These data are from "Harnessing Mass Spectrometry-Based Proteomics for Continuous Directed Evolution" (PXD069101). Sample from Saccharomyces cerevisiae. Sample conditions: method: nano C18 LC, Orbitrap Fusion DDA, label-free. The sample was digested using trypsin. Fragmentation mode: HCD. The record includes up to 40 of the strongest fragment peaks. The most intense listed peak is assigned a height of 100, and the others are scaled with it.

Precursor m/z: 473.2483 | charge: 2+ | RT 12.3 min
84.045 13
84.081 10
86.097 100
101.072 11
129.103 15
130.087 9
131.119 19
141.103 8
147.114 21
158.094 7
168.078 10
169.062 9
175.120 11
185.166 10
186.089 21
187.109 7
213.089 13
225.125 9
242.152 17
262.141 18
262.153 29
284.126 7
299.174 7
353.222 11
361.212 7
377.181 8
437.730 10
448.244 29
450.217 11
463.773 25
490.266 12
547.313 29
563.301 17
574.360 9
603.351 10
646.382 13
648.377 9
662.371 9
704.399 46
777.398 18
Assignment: APDVLMGSR
Reliability: confident, 99%
Mods: none
Calculated monoisotopic mass: 944.4750 Da
Error: +7.5 ppm
Share of listed intensity explained: 35%
Bonds covered: 7 of 8
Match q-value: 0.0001
Species: Saccharomyces cerevisiae
Precursor neutral mass: 944.482 Da
Order not fixed by the main ion series: M6-G7
Interpreted peaks: {"86.097": "immonium L/I", "141.103": "a2", "158.094": "y1-17", "175.120": "y1", "262.153": "y2", "284.126": "b3", "437.730": "y8^2", "450.217": "y4", "563.301": "y5", "662.371": "y6", "777.398": "y7"}